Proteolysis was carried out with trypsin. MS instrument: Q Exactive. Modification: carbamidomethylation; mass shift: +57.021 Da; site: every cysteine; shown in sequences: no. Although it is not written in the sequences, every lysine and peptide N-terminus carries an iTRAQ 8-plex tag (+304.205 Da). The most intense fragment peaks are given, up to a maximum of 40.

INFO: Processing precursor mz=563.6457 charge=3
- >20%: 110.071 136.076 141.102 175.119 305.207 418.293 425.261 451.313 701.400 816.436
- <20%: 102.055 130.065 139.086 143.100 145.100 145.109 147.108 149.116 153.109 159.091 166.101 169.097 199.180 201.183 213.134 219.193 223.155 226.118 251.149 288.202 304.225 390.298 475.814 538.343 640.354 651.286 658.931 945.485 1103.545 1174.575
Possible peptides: {"LPAGTEDYIHIR": 0.99}
Molecular formula: C69[13C]7H121N20[15N]O22 | Intensity explained: 62% | From protein: Eukaryotic translation initiation factor 1B (eif1b, E9JM34) | Position in protein: 23-34
Fragment annotation:
| m/z | ion |
|---|---|
| 175.119 | y1 |
| 288.202 | y2 |
| 425.261 | y3 |
| 213.134 | y3^2 |
| 538.343 | y4 |
| 701.400 | y5 |
| 816.436 | y6 |
| 945.485 | y7 |
| 1103.545 | y9 |
| 1174.575 | y10 |
| 418.293 | b1 |
| 390.298 | a1 |
| 141.102 | internal PA-28 |
| 169.097 | internal PA |
| 223.155 | internal IH-28 |
| 226.118 | internal PAG |
| 251.149 | internal IH |
| 102.055 | imm(E) |
| 110.071 | imm(H) |
| 136.076 | imm(Y) |